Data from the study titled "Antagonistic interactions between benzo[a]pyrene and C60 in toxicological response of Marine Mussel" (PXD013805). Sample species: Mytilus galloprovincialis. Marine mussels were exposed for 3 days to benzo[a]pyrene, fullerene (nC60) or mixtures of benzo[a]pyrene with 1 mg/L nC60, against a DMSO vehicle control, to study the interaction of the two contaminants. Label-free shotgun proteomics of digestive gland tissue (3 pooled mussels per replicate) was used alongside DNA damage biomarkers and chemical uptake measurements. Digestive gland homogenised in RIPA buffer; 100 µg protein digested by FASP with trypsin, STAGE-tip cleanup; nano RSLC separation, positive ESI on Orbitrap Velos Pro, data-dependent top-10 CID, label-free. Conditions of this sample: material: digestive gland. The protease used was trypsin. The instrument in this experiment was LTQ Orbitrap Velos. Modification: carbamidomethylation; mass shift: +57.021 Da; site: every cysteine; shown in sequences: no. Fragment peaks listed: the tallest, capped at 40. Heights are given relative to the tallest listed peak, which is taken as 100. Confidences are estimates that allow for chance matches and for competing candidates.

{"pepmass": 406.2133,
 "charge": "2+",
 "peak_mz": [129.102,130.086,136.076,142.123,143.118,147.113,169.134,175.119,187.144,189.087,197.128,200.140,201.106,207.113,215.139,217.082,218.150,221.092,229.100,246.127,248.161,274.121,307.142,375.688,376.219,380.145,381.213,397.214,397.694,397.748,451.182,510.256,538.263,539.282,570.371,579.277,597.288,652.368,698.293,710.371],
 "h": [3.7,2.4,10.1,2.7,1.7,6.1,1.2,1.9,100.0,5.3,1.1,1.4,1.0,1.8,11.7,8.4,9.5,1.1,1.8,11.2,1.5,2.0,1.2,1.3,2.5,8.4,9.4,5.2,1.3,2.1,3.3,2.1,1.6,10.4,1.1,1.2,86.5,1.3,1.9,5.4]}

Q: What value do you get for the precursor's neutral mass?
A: 810.412 Da, obtained as 2 × (m/z − 1.00728).

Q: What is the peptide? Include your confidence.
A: TISEYAK
Confidence: 99%

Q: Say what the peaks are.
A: {"y1": 147.11, "y2": 218.15, "y3": 381.21, "y4": 510.26, "y5": 597.29, "y6": 710.37, "b2": 215.14, "y1-H2O": 129.10, "y1-NH3": 130.09, "y2-H2O": 200.14, "y5-H2O": 579.28, "b2-H2O": 197.13, "a2": 187.14, "int. SE-CO": 189.09, "int. SE": 217.08, "int. SEY": 380.15, "int. SEYA": 451.18, "Y immonium": 136.08}

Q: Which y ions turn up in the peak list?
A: y1, y2, y3, y4, y5 and y6.

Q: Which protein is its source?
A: Alpha-1,4 glucan phosphorylase (MGAL_10B047227, A0A8B6CW94), residues 818 to 824.